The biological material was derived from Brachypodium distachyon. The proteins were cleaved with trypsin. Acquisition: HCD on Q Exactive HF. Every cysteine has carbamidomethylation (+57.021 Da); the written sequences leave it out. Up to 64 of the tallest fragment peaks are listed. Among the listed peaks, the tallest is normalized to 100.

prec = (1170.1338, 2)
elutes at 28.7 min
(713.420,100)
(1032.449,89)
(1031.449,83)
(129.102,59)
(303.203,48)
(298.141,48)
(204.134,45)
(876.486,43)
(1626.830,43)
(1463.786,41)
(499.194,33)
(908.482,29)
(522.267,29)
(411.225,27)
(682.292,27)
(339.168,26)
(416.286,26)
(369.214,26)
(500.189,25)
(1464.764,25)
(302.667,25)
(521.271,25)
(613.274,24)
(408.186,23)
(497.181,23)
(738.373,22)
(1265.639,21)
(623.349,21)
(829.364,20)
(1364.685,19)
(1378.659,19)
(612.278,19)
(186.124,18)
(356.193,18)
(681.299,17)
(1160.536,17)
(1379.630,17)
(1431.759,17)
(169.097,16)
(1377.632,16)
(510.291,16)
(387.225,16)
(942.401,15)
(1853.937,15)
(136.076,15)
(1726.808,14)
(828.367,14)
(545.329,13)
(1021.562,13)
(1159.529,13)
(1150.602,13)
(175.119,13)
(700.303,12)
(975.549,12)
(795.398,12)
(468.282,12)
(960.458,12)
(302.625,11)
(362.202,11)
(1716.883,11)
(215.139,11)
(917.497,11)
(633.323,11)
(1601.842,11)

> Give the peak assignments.
y1-H2O = 129.102 | imm Y = 136.076 | int. PA = 169.097 | y2-H2O = 186.124 | y2 = 204.134 | b2 = 215.139 | int. PAE = 298.141 | y3 = 303.203 | b4-H2O = 369.214 | b4 = 387.225 | int. PAEI = 411.225 | y4 = 416.286 | b5-H2O = 468.282 | int. PAEIV = 510.291 | y5 = 545.329 | b6 = 623.349 | b12²⁺ = 633.323 | y7 = 713.420 | b7 = 738.373 | b8 = 795.398 | y8 = 876.486 | b9 = 908.482 | y9 = 975.549 | b10 = 1021.562 | b11 = 1150.602 | b12 = 1265.639 | b13 = 1364.685 | y13 = 1431.759 | b14 = 1463.786 | b15 = 1626.830 | y16 = 1716.883 | y17 = 1853.937

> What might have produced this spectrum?
TLTAVHDGILEDVVYPAEIVGK
Conf.: 99%
Alternatives: none close

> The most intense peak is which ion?
m/z 713.420 is identified as y7, representing the last 7 residues (PAEIVGK), charge 1+.

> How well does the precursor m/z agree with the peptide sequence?
Taking 1170.1283 as the calculated m/z, the error equals +4.7 ppm.